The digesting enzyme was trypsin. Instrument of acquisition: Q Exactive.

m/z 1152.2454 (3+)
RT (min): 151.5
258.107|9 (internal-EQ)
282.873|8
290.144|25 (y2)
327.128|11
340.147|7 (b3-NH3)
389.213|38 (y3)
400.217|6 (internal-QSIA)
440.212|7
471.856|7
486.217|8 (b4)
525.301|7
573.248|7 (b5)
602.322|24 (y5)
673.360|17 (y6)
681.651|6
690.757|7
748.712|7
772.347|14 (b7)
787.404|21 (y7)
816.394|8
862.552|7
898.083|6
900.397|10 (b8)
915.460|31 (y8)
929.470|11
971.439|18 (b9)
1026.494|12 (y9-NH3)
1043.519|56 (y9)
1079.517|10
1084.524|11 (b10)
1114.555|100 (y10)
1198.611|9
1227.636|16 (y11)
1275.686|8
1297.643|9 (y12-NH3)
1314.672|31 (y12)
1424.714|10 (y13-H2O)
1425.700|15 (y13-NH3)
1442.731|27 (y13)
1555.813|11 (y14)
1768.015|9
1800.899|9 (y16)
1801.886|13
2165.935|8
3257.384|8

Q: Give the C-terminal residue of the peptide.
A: R, that is, arginine.

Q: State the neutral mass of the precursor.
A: From (m/z − 1.00728) × 3 we get 3453.714 Da.

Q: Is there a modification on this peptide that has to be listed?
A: Negative.

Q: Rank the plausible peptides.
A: VEQESQAQALLDQTINMLQSIAQQNANVVDR
Match probability: 0.99

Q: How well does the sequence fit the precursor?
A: The m/z should be 1152.2459 in theory, so the error is -0.4 ppm.